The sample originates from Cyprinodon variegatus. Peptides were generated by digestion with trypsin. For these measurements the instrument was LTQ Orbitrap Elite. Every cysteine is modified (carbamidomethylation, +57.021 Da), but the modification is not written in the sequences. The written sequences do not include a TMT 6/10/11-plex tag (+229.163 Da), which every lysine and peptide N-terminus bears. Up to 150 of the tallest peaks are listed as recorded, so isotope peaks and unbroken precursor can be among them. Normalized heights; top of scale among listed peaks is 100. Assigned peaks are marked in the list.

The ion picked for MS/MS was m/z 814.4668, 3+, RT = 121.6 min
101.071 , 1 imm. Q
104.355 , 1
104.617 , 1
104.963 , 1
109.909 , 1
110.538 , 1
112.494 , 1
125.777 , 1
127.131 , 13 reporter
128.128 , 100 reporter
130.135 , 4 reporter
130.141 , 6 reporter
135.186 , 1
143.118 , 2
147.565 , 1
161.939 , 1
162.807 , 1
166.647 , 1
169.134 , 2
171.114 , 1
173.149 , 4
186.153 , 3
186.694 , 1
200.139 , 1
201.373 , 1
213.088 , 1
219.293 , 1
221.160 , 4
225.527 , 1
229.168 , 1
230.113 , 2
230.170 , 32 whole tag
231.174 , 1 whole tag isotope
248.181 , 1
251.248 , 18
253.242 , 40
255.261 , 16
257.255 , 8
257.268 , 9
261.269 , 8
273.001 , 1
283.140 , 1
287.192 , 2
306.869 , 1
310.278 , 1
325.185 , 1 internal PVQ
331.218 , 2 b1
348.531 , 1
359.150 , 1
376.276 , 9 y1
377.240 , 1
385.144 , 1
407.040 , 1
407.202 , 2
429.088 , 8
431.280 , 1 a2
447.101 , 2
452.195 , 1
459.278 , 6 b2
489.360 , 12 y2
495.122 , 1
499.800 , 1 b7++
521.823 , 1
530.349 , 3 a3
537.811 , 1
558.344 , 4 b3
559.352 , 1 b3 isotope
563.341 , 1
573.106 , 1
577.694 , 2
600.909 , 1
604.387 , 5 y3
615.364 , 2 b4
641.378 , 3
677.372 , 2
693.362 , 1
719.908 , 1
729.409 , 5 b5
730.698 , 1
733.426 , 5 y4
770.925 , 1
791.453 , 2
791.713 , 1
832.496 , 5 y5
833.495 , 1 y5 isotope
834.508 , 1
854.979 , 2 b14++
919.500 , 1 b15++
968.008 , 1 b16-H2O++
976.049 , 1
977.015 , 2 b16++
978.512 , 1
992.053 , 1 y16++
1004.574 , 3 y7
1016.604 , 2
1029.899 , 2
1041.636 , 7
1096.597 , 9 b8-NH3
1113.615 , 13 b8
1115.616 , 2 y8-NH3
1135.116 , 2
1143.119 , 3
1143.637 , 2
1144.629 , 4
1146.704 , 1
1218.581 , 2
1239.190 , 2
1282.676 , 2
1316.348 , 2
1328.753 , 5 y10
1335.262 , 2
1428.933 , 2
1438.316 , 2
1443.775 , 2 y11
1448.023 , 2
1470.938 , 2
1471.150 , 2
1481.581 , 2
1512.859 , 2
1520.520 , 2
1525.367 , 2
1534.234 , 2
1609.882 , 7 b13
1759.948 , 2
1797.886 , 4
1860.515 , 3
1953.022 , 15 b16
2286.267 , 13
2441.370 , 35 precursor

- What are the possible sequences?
  TQVGNLRDPVQTAVEDIK (very high)

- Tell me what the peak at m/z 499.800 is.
  The ion b7++ gives the peak at m/z 499.800; it corresponds to the first 7 residues (TQVGNLR), charge 2+.

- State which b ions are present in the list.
  b1, b2, b3, b4, b5, b7, b8, b13, b14, b15 and b16.

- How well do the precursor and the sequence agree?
  +3.9 ppm, based on a calculated m/z of 814.4637.

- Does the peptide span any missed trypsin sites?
  Yes: after R7 (1 in all).